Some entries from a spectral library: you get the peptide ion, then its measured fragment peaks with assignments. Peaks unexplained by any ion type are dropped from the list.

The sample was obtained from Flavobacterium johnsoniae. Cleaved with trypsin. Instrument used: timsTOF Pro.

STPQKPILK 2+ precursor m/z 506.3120
Mz=260.196; intensity=204; ion=y2 / Mz=354.214; intensity=472; ion=int(PQK) / Mz=363.748; intensity=204; ion=y6(2+) / Mz=403.760; intensity=212; ion=y7-NH3(2+) / Mz=451.262; intensity=142; ion=int(PQKP) / Mz=462.795; intensity=217; ion=y8(2+)
Mz=470.332; intensity=1161; ion=y4 / Mz=497.307; intensity=375; ion=p-H2O(2+) / Mz=564.346; intensity=542; ion=int(PQKPI) / Mz=598.428; intensity=1663; ion=y5 / Mz=709.456; intensity=196; ion=y6-NH3 / Mz=726.483; intensity=426; ion=y6
Mz=806.519; intensity=263; ion=y7-NH3 / Mz=823.538; intensity=10000; ion=y7 / Mz=924.589; intensity=150; ion=y8 / Mz=1011.619; intensity=2920; ion=p
Posterior probability: 99%

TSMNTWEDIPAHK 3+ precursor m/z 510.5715
Mz=266.160; intensity=707; ion=y2-H2O / Mz=284.169; intensity=733; ion=y2 / Mz=329.127; intensity=694; ion=int(MNT-H2O) / Mz=337.197; intensity=602; ion=y3-H2O / Mz=347.138; intensity=1898; ion=int(MNT) / Mz=355.203; intensity=1649; ion=y3
Mz=452.261; intensity=10000; ion=y4 / Mz=517.205; intensity=1479; ion=b5-H2O / Mz=548.771; intensity=981; ion=y9(2+) / Mz=565.340; intensity=1034; ion=y5 / Mz=671.310; intensity=654; ion=y11(2+) / Mz=680.373; intensity=4856; ion=y6
Mz=703.274; intensity=2800; ion=b6-H2O / Mz=721.295; intensity=1649; ion=b6 / Mz=809.413; intensity=2303; ion=y7 / Mz=832.340; intensity=733; ion=b7-H2O / Mz=965.355; intensity=930; ion=b8
Posterior probability: 99%

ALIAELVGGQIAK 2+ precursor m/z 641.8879
Mz=356.192; intensity=1724; ion=int(GGQI) / Mz=470.299; intensity=1384; ion=a5 / Mz=480.272; intensity=1775; ion=b5-H2O / Mz=498.295; intensity=10000; ion=b5 / Mz=516.307; intensity=1488; ion=y5 / Mz=549.832; intensity=1541; ion=y11(2+)
Mz=573.332; intensity=5952; ion=y6 / Mz=597.360; intensity=1357; ion=y12-H2O(2+) / Mz=611.377; intensity=1958; ion=b6 / Mz=672.405; intensity=9346; ion=y7 / Mz=785.484; intensity=5249; ion=y8 / Mz=914.535; intensity=4543; ion=y9
Mz=985.563; intensity=4751; ion=y10 / Mz=1098.653; intensity=1775; ion=y11
Posterior probability: 99%